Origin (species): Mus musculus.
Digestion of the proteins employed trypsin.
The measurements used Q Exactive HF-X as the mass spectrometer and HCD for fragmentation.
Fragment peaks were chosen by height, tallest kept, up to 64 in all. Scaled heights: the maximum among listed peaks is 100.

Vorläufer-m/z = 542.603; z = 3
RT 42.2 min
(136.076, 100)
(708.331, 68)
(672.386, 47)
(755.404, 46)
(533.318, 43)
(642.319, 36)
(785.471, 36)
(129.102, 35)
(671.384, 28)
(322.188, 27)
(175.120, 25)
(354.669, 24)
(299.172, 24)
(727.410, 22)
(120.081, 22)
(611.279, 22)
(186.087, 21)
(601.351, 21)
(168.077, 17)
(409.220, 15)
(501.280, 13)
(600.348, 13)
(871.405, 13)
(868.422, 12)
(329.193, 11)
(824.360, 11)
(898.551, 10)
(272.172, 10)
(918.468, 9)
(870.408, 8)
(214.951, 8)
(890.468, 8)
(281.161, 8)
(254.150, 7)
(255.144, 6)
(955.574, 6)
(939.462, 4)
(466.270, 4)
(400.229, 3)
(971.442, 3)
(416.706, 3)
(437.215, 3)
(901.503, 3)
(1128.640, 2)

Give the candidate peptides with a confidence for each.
{"ERPTSAIYPSDSFR": "99%"}

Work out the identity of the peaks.
120.081: F immonium
136.076: Y immonium
175.120: y1
322.188: y2
354.669: y6(2+)
409.220: y3
611.279: y5
642.319: b6
708.331: y6
727.410: a7
755.404: b7
890.468: a8
918.468: b8
Apparently also in the isolation window: QGIIAVTQPR/2 at m/z 541.82, with b2 186.087, y2 272.172, b3 299.172, y3 400.229, y4 501.280, y5 600.348, y6 671.384